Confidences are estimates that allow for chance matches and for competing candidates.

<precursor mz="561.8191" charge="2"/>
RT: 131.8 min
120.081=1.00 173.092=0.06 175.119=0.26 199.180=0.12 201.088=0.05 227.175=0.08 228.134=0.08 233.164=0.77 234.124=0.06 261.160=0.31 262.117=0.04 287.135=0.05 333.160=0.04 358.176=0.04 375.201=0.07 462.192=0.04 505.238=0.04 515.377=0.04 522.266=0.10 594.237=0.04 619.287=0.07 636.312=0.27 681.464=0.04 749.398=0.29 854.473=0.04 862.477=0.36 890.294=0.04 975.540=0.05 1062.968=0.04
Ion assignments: y1 175.119, y3 375.201, y4 522.266, y5 636.312, y6 749.398, y7 862.477, b2 261.160, y2-NH3 287.135, y3-NH3 358.176, y4-NH3 505.238, y5-NH3 619.287, a2 233.164, int AE-CO 173.092, int II-CO 199.180, int AE 201.088, int II 227.175, int LN 228.134, int NF-CO 234.124, int NF 262.117, Imm-F 120.081
Best hit: FIILNFAER
ID confidence: secure
Mods: none
Chemical formula: C54H83N13O13
Precursor mass error: +0.3 ppm
Organism: Proteus mirabilis
Measured neutral mass: 1121.624 Da

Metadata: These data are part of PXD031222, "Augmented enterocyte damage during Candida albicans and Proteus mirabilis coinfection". Species listed for the study: Candida albicans and Proteus mirabilis HI4320. Recorded for this sample: strain: HI4320; medium: KBM cell culture medium; treatment: none (unconditioned medium); time: 5 h. The enzyme used for digestion was trypsin. These spectra were measured on Q Exactive HF.